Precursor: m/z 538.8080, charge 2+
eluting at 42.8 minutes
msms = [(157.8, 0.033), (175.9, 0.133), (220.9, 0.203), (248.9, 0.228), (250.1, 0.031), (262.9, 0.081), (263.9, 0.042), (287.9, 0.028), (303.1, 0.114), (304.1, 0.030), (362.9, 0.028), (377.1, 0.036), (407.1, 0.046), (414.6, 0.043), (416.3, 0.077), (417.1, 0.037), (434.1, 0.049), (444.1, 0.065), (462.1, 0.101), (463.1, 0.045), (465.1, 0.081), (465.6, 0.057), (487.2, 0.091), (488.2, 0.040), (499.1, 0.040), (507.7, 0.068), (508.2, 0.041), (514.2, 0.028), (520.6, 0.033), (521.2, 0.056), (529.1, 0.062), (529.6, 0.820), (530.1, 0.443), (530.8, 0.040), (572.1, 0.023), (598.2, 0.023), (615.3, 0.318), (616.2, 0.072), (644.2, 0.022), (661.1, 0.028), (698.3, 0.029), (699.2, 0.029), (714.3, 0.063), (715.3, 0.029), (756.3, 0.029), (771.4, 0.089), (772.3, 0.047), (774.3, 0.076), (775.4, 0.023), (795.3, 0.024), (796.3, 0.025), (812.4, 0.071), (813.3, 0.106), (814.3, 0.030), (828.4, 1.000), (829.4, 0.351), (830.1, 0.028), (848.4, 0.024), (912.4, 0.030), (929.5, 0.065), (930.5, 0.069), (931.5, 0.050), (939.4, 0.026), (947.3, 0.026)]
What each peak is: 220.9 = a2; 248.9 = b2; 303.1 = y3; 416.3 = y4; 434.1 = a5; 444.1 = b5-H2O; 462.1 = b5; 465.1 = y10 2+; 487.2 = y5; 488.2 = y5 isotope; 529.6 = p-H2O 2+; 572.1 = b6-H2O; 615.3 = y6; 616.2 = y6 isotope; 644.2 = b7-NH3; 714.3 = y7; 715.3 = y7 isotope; 756.3 = b8-H2O; 771.4 = y8; 772.3 = y8 isotope; 774.3 = b8; 775.4 = b8 isotope; 813.3 = b9-H2O; 828.4 = y9; 829.4 = y9 isotope; 929.5 = y10; 930.5 = b10; 931.5 = b10 isotope
Likeliest peptide: FTGGVQALGVK
Estimated probability: 99%
Molecular formula: C49H81N13O14
Error: -1.1 ppm
Explained intensity: 70%
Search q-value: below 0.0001
Measured neutral mass: 1075.601 Da
Order not shown by the fragments: G9-V10

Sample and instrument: Biological source: Rhizobium cf. leguminosarum. Sample details: material: whole cell lysate; treatment: sulfoquinovose. The proteins were cleaved with trypsin. Instrument used: LTQ Orbitrap Elite. Fragmentation used: CID. Expect fragment mass errors of up to 0.5 m/z.